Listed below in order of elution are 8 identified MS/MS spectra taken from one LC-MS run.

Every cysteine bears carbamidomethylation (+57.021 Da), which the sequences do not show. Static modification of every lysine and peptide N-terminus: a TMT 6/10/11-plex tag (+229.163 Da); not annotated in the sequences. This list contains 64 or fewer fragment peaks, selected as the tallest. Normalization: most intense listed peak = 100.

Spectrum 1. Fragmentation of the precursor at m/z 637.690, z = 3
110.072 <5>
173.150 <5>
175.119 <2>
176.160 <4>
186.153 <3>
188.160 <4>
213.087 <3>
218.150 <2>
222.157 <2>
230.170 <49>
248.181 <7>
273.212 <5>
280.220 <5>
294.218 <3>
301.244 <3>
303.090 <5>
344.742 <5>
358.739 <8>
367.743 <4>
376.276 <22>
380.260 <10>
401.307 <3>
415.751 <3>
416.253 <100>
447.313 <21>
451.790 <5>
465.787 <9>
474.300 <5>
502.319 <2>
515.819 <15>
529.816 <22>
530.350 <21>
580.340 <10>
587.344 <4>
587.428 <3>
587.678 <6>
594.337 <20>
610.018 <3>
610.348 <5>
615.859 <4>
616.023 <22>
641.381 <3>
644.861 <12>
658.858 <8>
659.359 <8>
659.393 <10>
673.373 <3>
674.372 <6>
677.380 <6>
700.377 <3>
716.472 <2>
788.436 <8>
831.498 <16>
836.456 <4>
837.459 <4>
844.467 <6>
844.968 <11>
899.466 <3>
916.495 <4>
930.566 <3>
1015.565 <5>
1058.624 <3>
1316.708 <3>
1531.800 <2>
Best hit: KEDVQEEM(ox)AK at M+1
Assignment confidence: high
Could also be: n/a
Ion assignments: intact tag (230.170), b1^2 (294.218), b2^2 (358.739), y1 (376.276), b3^2 (416.253), y2 (447.313), b4^2 (465.787), b5^2 (529.816), y3-CH4SO (530.350), b1 (587.428), precursor-CH4SO^3 (616.023), b7^2 (658.858), b7^2 isotope (659.359), y4-CH4SO (659.393), b2 (716.472), y5-CH4SO (788.436), b3 (831.498), y6-CH4SO (916.495), b4 (930.566), y7-CH4SO (1015.565), b5 (1058.624), b7 (1316.708)

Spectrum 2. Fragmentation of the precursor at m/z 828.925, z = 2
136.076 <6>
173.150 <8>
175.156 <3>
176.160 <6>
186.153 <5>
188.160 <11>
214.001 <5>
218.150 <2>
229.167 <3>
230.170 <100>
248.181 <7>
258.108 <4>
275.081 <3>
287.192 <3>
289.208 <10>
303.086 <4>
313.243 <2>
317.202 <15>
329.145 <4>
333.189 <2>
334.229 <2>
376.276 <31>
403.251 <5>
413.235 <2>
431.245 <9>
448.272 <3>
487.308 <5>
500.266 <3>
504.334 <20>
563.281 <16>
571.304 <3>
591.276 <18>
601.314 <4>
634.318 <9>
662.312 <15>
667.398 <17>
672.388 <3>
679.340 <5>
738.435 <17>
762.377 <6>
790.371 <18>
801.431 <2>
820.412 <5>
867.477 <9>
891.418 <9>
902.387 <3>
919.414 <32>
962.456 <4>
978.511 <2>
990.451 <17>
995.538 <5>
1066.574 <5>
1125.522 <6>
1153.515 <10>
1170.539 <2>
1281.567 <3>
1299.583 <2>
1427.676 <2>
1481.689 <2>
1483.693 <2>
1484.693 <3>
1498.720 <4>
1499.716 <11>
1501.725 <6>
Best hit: SNCAQEAYQK
Assignment confidence: high
Could also be: n/a
Ion assignments: imm Y (136.076), intact tag (230.170), int(QE) (258.108), int(NC) (275.081), a1 (289.208), b1 (317.202), int(AQE) (329.145), y1 (376.276), a2 (403.251), b2-H2O (413.235), b2 (431.245), y2-NH3 (487.308), y2 (504.334), a3 (563.281), b3 (591.276), a4 (634.318), b4 (662.312), y3 (667.398), y4 (738.435), a5 (762.377), b5 (790.371), precursor-NH3^2 (820.412), y5 (867.477), a6 (891.418), b6-NH3 (902.387), b6 (919.414), a7 (962.456), y6-NH3 (978.511), b7 (990.451), y6 (995.538), y7 (1066.574), a8 (1125.522), b8 (1153.515), b9 (1281.567)

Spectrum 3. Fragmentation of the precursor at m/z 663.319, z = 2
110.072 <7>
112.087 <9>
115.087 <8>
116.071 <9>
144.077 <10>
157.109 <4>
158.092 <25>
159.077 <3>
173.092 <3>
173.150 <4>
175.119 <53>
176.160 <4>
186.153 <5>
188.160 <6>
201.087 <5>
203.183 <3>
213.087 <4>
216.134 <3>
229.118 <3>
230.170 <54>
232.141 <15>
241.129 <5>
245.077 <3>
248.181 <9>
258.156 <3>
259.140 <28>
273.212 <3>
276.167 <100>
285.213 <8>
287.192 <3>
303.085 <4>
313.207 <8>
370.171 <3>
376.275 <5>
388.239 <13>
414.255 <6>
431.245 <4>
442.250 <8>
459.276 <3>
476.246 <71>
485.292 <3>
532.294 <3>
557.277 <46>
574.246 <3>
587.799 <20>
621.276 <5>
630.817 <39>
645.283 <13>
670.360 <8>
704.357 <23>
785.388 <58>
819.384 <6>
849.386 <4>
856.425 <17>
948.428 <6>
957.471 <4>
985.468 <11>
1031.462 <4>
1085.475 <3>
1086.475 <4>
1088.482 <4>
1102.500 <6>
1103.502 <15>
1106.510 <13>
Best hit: M(ox)EDLDAETR at M+1
Assignment confidence: high
Could also be: n/a
Ion assignments: imm R-NH3 (112.087), y1-H2O (157.109), y1-NH3 (158.092), y1 (175.119), intact tag (230.170), y2-H2O (258.156), y2-NH3 (259.140), y2 (276.167), b2-CH4SO (442.250), y4 (476.246), b3-CH4SO (557.277), y5-NH3 (574.246), b3 (621.276), precursor-CH4SO^2 (630.817), b4-CH4SO (670.360), y6 (704.357), b5-CH4SO (785.388), y7 (819.384), b5 (849.386), b6-CH4SO (856.425), y8 (948.428), b7-CH4SO (985.468), b7-H2O (1031.462)

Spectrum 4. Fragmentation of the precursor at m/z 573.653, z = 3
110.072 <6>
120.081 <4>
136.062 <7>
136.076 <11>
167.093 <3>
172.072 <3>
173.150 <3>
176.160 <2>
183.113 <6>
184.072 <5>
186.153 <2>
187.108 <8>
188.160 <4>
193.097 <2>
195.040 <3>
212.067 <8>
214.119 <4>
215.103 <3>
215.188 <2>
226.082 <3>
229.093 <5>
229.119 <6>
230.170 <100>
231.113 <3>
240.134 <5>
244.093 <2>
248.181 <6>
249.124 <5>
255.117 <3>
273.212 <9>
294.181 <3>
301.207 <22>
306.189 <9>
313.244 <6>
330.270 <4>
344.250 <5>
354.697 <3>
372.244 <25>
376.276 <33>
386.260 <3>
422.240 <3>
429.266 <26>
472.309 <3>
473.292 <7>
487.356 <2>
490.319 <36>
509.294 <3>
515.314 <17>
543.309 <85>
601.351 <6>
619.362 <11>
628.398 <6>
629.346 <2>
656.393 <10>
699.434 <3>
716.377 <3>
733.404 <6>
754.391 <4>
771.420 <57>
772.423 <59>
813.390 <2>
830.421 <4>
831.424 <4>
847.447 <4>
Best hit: AAGNLDVNNENK at M+2
Assignment confidence: high
Could also be: n/a
Ion assignments: int(GN) (172.072), int(DV-CO) (187.108), int(VN) (214.119), int(DV) (215.103), int(NE-H2O) (226.082), int(NN) (229.093), int(LD) (229.119), intact tag (230.170), int(NE) (244.093), a1 (273.212), b1 (301.207), a2 (344.250), b2 (372.244), y1 (376.276), b3 (429.266), y2-H2O (472.309), y2-NH3 (473.292), y2 (490.319), a4 (515.314), b4 (543.309), y3-H2O (601.351), y3 (619.362), a5 (628.398), b5 (656.393), y4-NH3 (716.377), y4 (733.404), b6-NH3 (754.391), b6 (771.420), b6 isotope (772.423), y5-NH3 (830.421), y5-NH3 isotope (831.424), y5 (847.447)

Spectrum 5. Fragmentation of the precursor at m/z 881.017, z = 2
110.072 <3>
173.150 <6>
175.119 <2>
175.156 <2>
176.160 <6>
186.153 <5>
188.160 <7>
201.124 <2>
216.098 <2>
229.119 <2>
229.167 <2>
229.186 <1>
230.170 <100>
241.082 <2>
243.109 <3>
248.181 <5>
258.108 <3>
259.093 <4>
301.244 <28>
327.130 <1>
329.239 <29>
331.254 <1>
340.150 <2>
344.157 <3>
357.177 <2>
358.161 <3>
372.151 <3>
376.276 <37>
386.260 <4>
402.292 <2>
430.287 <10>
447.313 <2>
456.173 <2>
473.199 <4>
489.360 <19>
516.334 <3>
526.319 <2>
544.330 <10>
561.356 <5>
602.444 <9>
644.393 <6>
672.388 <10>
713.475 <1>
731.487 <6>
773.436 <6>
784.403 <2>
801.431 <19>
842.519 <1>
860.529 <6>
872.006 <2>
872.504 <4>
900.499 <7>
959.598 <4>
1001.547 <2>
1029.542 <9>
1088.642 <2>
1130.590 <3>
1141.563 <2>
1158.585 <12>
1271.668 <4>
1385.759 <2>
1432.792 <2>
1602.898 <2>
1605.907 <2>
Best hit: VTNQEVEEIIK at M+1
Assignment confidence: high
Could also be: n/a
Ion assignments: int(EV-CO) (201.124), int(TN) (216.098), int(EV) (229.119), intact tag (230.170), int(EE-H2O) (241.082), int(NQ) (243.109), int(QE) (258.108), int(EE) (259.093), a1 (301.244), b1 (329.239), int(EVE-H2O) (340.150), int(TNQ) (344.157), int(QEV) (357.177), int(EVE) (358.161), int(NQE) (372.151), y1 (376.276), a2 (402.292), b2 (430.287), int(TNQE) (473.199), y2 (489.360), a3 (516.334), b3-H2O (526.319), b3 (544.330), y3 (602.444), a4 (644.393), b4 (672.388), y4-H2O (713.475), y4 (731.487), a5 (773.436), b5-NH3 (784.403), b5 (801.431), y5-H2O (842.519), y5 (860.529), precursor-NH3^2 (872.006), a6 (872.504), b6 (900.499), y6 (959.598), a7 (1001.547), b7 (1029.542), y7 (1088.642), a8 (1130.590), b8-NH3 (1141.563), b8 (1158.585), b9 (1271.668)

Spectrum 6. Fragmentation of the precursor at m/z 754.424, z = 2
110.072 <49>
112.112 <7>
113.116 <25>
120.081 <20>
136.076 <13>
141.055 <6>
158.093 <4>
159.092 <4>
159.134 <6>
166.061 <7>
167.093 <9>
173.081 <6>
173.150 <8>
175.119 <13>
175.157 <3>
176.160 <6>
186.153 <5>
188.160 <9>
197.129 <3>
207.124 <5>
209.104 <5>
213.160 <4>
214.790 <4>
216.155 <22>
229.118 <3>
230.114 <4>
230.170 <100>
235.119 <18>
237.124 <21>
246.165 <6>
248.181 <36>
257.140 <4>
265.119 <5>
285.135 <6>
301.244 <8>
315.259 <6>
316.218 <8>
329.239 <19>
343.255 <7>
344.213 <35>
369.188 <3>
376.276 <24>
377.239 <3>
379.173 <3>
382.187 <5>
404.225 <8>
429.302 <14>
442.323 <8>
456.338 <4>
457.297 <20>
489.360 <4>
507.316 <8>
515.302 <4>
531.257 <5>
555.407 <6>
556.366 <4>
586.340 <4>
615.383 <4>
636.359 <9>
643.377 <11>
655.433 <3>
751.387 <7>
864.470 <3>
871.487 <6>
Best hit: NLWIDEMK at M+1
Assignment confidence: high
Could also be: n/a
Ion assignments: imm W (159.092), intact tag (230.170), a1 (316.218), b1 (344.213), y1 (376.276), a2 (429.302), b2 (457.297), y2 (507.316), a3 (615.383), y3 (636.359), b3 (643.377), y4 (751.387), y5 (864.470), b5 (871.487)

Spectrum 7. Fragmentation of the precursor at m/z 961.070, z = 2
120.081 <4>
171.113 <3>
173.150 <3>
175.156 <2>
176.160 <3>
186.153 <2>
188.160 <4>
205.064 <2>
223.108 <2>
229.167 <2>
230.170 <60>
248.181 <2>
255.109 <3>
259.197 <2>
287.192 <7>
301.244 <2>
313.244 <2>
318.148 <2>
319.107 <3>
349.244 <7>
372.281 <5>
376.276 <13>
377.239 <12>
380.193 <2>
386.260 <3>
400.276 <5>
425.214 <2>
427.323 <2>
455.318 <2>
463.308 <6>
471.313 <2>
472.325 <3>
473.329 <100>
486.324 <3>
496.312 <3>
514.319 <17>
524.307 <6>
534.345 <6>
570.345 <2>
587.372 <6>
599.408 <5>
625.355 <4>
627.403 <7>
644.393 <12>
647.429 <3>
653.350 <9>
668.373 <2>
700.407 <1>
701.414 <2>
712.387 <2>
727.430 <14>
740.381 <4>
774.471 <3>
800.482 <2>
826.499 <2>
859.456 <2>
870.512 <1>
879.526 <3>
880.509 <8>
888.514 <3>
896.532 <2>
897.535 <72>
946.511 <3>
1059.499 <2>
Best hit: GLNIFNANSLLASK at M+1
Assignment confidence: high
Could also be: n/a
Ion assignments: imm F (120.081), intact tag (230.170), a1 (259.197), b1 (287.192), a2 (372.281), y1 (376.276), b2 (400.276), y2 (463.308), a3 (486.324), b3-H2O (496.312), b3 (514.319), y3 (534.345), a4 (599.408), b4 (627.403), y4 (647.429), b5 (774.471), b6-H2O (870.512), b6 (888.514)

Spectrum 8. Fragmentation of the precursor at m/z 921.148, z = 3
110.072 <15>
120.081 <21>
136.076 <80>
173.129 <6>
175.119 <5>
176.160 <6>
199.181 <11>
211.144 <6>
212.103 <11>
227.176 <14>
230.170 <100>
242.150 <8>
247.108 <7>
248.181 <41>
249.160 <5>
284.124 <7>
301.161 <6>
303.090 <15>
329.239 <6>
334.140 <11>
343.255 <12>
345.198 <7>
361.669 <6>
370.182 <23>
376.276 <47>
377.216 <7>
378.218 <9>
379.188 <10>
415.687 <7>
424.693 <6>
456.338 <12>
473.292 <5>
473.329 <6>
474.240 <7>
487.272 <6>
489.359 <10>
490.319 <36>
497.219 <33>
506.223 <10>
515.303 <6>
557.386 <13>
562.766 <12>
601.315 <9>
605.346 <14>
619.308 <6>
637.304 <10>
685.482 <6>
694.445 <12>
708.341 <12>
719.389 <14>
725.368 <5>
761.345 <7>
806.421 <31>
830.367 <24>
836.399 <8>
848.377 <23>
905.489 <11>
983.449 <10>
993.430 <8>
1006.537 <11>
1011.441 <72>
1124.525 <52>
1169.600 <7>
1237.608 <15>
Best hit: QENCSYIILAGLYTVSNDNK at M+1
Assignment confidence: high
Could also be: n/a
Ion assignments: imm Y (136.076), int(II-CO) (199.181), int(II) (227.176), intact tag (230.170), int(LAG) (242.150), y1 (376.276), y2-NH3 (473.292), b2 (487.272), y2 (490.319), b3 (601.315), y3 (605.346), y4 (719.389), b4 (761.345), y5 (806.421), b5-H2O (830.367), b5 (848.377), y6 (905.489), a6 (983.449), b6-H2O (993.430), y7 (1006.537), b6 (1011.441), b7 (1124.525), y8 (1169.600), b8 (1237.608)

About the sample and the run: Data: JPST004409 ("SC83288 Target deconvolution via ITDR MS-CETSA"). The biological source of the sample is Plasmodium falciparum. Recorded for this sample: run type: fraction series; material: live cells; treatment: SC83288 dose series and vehicle (DMSO); thermal challenge temperature: 37 °C; TMT channels: 10-point SC83288 concentration range and DMSO; fraction: 8. Enzyme used for proteolysis: trypsin. Acquisition details: instrument Q Exactive, fragmentation HCD.